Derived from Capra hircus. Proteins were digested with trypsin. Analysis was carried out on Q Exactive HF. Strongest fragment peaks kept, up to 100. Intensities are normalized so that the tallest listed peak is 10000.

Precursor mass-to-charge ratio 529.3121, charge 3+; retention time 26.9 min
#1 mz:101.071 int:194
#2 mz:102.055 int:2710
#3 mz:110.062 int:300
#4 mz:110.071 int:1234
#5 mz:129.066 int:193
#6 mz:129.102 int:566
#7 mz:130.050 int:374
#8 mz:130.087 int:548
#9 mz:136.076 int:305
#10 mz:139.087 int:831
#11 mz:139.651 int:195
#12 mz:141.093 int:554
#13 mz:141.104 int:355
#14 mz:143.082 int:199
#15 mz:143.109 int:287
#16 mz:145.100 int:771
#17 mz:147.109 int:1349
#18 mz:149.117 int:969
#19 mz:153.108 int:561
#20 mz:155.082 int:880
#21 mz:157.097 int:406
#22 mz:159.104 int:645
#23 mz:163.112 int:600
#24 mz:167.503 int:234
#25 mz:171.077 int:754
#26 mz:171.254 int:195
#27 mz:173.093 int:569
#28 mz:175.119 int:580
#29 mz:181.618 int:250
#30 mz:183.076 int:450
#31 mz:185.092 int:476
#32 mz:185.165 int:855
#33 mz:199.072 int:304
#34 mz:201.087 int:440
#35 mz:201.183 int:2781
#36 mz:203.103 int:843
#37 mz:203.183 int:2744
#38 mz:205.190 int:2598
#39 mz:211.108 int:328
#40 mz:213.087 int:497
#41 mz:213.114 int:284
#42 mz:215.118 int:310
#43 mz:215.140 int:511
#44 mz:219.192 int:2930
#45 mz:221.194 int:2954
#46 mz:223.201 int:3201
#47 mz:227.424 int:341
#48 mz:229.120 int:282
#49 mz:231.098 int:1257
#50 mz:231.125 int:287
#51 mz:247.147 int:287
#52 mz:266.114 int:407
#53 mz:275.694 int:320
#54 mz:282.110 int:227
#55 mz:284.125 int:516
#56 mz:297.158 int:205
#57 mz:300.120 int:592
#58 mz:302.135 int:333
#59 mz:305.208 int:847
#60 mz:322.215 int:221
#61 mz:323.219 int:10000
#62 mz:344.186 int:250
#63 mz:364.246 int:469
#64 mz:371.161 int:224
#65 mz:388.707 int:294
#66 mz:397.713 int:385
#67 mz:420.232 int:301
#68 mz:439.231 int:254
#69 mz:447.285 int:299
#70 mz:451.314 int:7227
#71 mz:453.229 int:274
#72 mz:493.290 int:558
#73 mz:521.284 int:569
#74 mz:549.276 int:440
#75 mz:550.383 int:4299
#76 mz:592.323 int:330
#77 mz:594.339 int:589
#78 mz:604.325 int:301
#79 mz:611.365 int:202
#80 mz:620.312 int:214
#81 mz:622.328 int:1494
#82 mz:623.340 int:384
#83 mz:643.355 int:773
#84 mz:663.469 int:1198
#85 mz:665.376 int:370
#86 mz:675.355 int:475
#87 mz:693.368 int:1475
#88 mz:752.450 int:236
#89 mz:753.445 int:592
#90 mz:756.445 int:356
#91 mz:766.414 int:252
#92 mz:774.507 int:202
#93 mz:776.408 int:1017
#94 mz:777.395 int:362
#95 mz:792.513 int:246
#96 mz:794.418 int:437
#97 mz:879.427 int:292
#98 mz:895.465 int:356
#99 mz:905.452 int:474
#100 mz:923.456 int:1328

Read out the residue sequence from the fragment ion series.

Given a precursor m/z of 529.3121 and a charge of 3+, the neutral mass equals 1584.914 Da.

From a start of water plus a proton (19.018), the y ions read from the C-terminal end:
y1 451.314: +432.296 = K(+304.21)
y2 550.383: +99.069 = V
y3 663.469: +113.086 = L/I
y4 792.513: +129.044 = E
Final y -> MH+: 793.41 = an unresolved gap

Start at 1.007 (a proton) and follow the b series from the N-terminus:
b2 493.290: +492.283 = possibly G + M, or S + T, after taking off the terminal +304.21
b3 622.328: +129.038 = E
b4 693.368: +71.040 = A
b5 794.418: +101.050 = T
b6 923.456: +129.038 = E
Delta mass, final b ion to full peptide (MH+ minus water): 644.46 = an unresolved gap

Partial sequence: <492.283>EATELVK[+304.2054]. L is written for L/I.

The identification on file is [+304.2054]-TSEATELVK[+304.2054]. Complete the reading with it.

- [+304.2054]-TS: calculated 492.285, observed 492.283
Whole peptide: calculated 1584.918 Da, measured 1584.914.

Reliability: 99%
Annotated peaks: imm. E = 102.055 | y_2(2+) = 275.694 | int. EAT-H2O = 284.125 | int. EAT = 302.135 | cleaved tag = 305.208 | y_5(2+) = 447.285 | y_1 = 451.314 | b_2 = 493.290 | y_2 = 550.383 | a_3 = 594.339 | b_3-H2O = 604.325 | b_3 = 622.328 | y_3 = 663.469 | a_4 = 665.376 | b_4-H2O = 675.355 | b_4 = 693.368 | y_4-H2O = 774.507 | b_5-H2O = 776.408 | y_4 = 792.513 | b_5 = 794.418 | a_6 = 895.465 | b_6-H2O = 905.452 | b_6 = 923.456